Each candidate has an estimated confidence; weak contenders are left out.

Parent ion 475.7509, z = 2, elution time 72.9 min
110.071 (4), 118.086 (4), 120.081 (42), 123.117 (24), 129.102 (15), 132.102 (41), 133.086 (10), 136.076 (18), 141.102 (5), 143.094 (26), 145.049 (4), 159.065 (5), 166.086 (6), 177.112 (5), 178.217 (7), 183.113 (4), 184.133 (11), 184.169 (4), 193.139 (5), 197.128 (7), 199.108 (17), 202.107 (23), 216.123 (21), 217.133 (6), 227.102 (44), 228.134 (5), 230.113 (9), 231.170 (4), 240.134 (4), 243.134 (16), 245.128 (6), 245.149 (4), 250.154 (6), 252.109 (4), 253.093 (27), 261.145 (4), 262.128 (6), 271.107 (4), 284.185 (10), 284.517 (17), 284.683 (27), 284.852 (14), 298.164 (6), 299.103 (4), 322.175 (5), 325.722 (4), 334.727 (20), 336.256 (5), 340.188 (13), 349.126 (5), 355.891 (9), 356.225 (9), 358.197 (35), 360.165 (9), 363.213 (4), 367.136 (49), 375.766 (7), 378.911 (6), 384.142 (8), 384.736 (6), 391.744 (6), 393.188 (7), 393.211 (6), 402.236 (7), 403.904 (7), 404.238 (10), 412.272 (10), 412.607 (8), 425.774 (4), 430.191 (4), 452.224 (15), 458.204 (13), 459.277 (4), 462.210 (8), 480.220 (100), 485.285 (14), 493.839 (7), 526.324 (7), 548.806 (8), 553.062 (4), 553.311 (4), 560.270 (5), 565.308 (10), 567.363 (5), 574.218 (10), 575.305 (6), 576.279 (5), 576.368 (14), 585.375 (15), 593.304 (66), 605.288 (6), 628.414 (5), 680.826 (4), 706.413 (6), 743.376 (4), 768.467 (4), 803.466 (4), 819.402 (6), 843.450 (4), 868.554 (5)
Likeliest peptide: DHNLLPEL - 99%
Error: +0.4 ppm
Cleavages seen: 6 of 7
Species: Homo sapiens
Residues whose order the peaks leave open: D1-H2
Ion assignments: {"132.102": "y(1)+", "261.145": "y(2)+", "358.197": "y(3)+", "253.093": "b(2)+", "367.136": "b(3)+", "480.220": "b(4)+", "593.304": "b(5)+", "819.402": "b(7)+", "243.134": "y(2)-H2O+", "340.188": "y(3)-H2O+", "349.126": "b(3)-H2O+", "462.210": "b(4)-H2O+", "576.279": "b(5)-NH3+", "452.224": "a(4)+", "565.308": "a(5)+", "110.071": "immonium H"}

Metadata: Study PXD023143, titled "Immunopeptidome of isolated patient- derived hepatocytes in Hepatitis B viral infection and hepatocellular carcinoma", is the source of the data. The sample is from Homo sapiens. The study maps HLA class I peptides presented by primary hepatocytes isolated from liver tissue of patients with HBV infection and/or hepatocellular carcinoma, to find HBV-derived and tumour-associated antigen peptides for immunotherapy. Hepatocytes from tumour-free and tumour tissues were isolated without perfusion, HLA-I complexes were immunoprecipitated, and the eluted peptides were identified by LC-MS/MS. Experimental condition: extract: HLA-I bound peptides (immunoprecipitation). Keep in mind that nobody digested this sample with a protease before measuring it. Fragmentation: HCD; instrument: Orbitrap Fusion Lumos.